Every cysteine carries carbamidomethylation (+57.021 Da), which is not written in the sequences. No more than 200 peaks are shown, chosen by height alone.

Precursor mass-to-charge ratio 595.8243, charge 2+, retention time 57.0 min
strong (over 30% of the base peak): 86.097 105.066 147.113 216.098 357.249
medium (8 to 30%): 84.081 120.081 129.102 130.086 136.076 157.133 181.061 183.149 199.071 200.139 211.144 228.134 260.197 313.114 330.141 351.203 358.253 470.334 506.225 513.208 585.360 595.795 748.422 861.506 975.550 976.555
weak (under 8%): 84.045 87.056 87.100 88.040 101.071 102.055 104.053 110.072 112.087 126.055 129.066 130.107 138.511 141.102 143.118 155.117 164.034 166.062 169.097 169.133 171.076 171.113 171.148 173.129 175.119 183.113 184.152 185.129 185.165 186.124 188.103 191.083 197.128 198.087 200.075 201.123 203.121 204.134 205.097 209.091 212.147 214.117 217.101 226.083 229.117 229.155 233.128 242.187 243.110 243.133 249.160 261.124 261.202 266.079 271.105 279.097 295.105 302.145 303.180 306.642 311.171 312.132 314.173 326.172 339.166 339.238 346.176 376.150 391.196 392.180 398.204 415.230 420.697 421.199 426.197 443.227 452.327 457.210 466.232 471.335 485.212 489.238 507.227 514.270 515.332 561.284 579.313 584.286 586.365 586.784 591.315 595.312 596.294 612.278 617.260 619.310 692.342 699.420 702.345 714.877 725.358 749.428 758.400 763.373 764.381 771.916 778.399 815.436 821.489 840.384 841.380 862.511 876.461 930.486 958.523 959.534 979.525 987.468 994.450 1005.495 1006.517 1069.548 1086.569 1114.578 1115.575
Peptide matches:
1. SQNLYDIPLK - 0.99
Mods: none | Formula: C54H87N13O17 | Calculated monoisotopic mass: 1189.6343 Da | Explained intensity: 65% | Bond coverage: 8 of 9 | Organism: Myxococcus xanthus | Precursor neutral mass: 1189.634 Da | Order taken from the database: S1-Q2
Identified fragments: imm Q-NH3 84.045, imm K-NH3 84.081, imm L/I 86.097, imm N 87.056, imm L/I isotope 87.100, imm D 88.040, imm Q 101.071, y1-H2O 129.102, y1-NH3 130.086, y1-H2O isotope 130.107, imm Y 136.076, y1 147.113, int. IP-CO 183.149, int. IP-CO isotope 184.152, a2 188.103, b2-H2O 198.087, b2-NH3 199.071, b2-NH3 isotope 200.075, int. NL-CO 200.139, int. DI-CO 201.123, int. IP 211.144, int. IP isotope 212.147, b2 216.098, b2 isotope 217.101, int. NL 228.134, int. DI 229.117, y2-H2O 242.187, int. QN 243.110, y2 260.197, y2 isotope 261.202, int. YD 279.097, a3 302.145, b3-H2O 312.132, b3-NH3 313.114, int. DIP 326.172, b3 330.141, y3-H2O 339.238, y3 357.249, y3 isotope 358.253, int. NLY 391.196, int. LYD 392.180, a4 415.230, b4-NH3 426.197, b4 443.227, y4 470.334, y4 isotope 471.335, int. YDIP 489.238, int. NLYD 506.225, int. NLYD isotope 507.227, y5 585.360, y5 isotope 586.365, y6 748.422, y6 isotope 749.428, y7 861.506, y7 isotope 862.511, y8-NH3 958.523, y8-NH3 isotope 959.534, y8 975.550, y8 isotope 976.555

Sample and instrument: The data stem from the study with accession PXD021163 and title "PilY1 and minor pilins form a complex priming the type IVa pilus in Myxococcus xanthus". The sample was prepared from Myxococcus xanthus DK 1622. The sample: strain: DK1622 derivative. Peptides were generated by digestion with trypsin. Acquired on Q Exactive.